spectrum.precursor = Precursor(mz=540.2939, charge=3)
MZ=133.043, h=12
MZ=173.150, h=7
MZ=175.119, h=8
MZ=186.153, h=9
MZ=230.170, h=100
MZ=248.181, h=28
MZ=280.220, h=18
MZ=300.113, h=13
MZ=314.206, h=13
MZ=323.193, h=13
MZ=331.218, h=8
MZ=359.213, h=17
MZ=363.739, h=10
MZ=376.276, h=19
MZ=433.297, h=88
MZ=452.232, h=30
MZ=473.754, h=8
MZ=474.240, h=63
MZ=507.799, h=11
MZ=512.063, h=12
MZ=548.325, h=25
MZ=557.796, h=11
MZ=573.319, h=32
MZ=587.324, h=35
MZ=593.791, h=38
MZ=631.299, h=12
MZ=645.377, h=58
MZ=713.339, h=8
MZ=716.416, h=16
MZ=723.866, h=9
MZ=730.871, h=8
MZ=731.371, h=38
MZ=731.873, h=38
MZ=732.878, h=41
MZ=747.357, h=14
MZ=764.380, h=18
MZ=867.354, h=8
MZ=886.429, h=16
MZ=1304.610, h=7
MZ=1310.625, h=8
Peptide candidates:
* [+229.1629]-EDLC[+57.0215]RAPDGK[+229.1629] - high, 99%
Mods: a TMT 6/10/11-plex tag on the N-terminus, carbamidomethylation on C4 and a TMT 6/10/11-plex tag on K10; Formula: C62[13C]8H117N17[15N]2O22S; Mass error: +3.0 ppm; Matched intensity: 63%; Backbone bonds with an ion: 9 of 9; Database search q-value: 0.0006; Taxon: Homo sapiens; Precursor neutral mass: 1617.860 Da; Order not fixed by the main ion series: none
Labelled peaks:
230.170  intact tag
433.297  y2+
474.240  b2+
645.377  y4+
593.791  b8++
587.324  b3+
573.319  y8++
452.232  b5++
548.325  y3+
376.276  y1+
359.213  b1+
886.429  b5-NH3+
716.416  y5+
747.357  b4+
323.193  y4++
133.043  imm C(cam)
331.218  a1+

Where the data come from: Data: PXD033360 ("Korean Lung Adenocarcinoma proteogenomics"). Origin (species): Homo sapiens. Sample conditions: material: lung tissue; clinical group: never-smoker lung adenocarcinoma without EGFR or ALK alteration; extract: tryptic peptides, high-pH reversed-phase fraction, global proteome; fraction: 1. The proteins had been digested by trypsin. Instrument and fragmentation method: Q Exactive, HCD.